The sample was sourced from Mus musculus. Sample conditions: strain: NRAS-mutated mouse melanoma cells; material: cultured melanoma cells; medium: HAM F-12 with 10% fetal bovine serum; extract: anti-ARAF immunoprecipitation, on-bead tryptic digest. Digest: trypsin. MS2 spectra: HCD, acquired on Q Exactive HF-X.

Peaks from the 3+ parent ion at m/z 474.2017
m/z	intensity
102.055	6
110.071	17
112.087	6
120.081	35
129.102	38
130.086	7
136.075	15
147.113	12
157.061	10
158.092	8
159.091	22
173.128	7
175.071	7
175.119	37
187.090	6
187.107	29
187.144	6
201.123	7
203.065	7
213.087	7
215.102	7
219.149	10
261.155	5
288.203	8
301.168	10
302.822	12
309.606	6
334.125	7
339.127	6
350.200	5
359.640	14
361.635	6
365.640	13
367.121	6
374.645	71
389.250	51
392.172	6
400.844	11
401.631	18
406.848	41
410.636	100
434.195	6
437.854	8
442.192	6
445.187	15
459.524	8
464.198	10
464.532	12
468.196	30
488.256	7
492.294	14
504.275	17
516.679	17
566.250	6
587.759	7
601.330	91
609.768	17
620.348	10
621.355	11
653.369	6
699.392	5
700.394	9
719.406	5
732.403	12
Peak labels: 112.087 = imm R-NH3, 136.075 = imm Y, 158.092 = y1-NH3, 175.071 = a2, 175.119 = y1, 203.065 = b2, 288.203 = y2, 301.168 = y5^2, 389.250 = y3, 406.848 = y10^3, 434.195 = y7^2, 445.187 = y11^3, 468.196 = p-H2O^3, 504.275 = y4, 566.250 = y9^2, 601.330 = y5, 609.768 = y10^2
Matches: {"SDSYTLDPDTLR, carrying a calcium ion in place of two protons (+37.947 Da) at an undetermined site": "very likely, 90%"}
Protein's organism: Mus musculus; Neutral mass: 1419.583 Da